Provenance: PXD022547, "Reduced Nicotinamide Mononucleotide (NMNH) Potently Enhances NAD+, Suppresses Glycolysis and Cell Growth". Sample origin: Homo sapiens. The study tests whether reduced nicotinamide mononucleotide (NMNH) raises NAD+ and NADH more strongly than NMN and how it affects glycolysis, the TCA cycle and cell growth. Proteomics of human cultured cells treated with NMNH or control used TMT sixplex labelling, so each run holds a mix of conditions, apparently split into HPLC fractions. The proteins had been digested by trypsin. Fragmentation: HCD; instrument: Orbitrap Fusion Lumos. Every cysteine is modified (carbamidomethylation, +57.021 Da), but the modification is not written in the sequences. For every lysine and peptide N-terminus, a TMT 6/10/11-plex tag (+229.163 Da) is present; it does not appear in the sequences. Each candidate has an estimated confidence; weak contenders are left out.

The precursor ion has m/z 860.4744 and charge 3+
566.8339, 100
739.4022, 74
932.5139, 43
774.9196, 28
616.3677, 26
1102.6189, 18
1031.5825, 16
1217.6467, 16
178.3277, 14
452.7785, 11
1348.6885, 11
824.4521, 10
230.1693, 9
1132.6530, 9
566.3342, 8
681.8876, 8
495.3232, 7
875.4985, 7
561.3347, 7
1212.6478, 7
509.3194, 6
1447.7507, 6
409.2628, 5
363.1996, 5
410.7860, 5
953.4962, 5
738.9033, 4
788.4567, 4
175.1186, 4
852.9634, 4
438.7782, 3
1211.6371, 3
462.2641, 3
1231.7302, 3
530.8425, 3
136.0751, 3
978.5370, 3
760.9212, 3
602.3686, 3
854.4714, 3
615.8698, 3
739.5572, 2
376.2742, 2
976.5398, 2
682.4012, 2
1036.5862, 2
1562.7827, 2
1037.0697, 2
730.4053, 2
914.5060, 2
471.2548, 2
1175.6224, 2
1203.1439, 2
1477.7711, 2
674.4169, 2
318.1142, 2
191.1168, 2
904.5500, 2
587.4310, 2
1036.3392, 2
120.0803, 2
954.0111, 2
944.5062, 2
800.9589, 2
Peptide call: KTESIDVMDAVGSNIVVSTR (confident, 99%)
Chemical formula: C104[13C]8H193N27[15N]2O37S
Intensity explained: 81%
Cleavages seen: 17 of 19
Source protein: NADH-ubiquinone oxidoreductase 75 kDa subunit, mitochondrial (NDUFS1, P28331)
Residues: 247-266
Peaks accounted for: y1 at 175.1186, y3 at 363.1996, y4 at 462.2641, y5 at 561.3347, y6 at 674.4169, y7 at 788.4567, y8 at 875.4985, y9 at 932.5139, y10 at 1031.5825, y11 at 1102.6189, y12 at 1217.6467, y13 at 1348.6885, y14 at 1447.7507, y15 at 1562.7827, b1 at 587.4310, b3^2+ at 409.2628, b4 at 904.5500, b4^2+ at 452.7785, b5^2+ at 509.3194, b6 at 1132.6530, b6^2+ at 566.8339, b7 at 1231.7302, b7^2+ at 616.3677, b8^2+ at 681.8876, b9^2+ at 739.4022, b10^2+ at 774.9196, b11^2+ at 824.4521, b12^2+ at 852.9634, b14^2+ at 953.4962, b19^2+ at 1203.1439, y9-H2O at 914.5060, precursor-H2O^3+ at 854.4714, intact tag at 230.1693